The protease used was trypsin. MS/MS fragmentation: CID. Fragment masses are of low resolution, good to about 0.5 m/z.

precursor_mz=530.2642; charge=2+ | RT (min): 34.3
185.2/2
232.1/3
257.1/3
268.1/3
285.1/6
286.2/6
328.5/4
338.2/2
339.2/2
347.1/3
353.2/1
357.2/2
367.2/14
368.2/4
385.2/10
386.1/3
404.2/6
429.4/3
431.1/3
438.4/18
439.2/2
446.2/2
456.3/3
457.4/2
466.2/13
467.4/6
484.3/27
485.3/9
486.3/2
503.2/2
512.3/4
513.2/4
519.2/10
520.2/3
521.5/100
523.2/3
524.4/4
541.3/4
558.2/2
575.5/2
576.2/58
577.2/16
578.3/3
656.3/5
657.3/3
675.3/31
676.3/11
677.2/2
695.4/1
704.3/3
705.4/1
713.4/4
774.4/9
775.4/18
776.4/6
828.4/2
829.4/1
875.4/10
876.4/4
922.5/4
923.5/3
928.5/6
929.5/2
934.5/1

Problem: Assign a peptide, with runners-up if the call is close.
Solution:
1) HFAEELTGR - 0.99

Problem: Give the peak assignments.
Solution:
- 232.1: y2
- 704.3: y6
- 775.4: y7
- 922.5: y8
- 285.1: b2
- 828.4: b7
- 338.2: b3-H2O
- 257.1: a2
- 521.5: precursor-H2O²⁺
- 705.4: y6 iso1
- 776.4: y7 iso1
- 923.5: y8 iso1

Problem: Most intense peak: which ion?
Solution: Peak m/z 521.5 -> precursor-H2O²⁺: the whole peptide after loss of water.

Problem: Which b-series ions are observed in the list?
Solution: b2 and b7.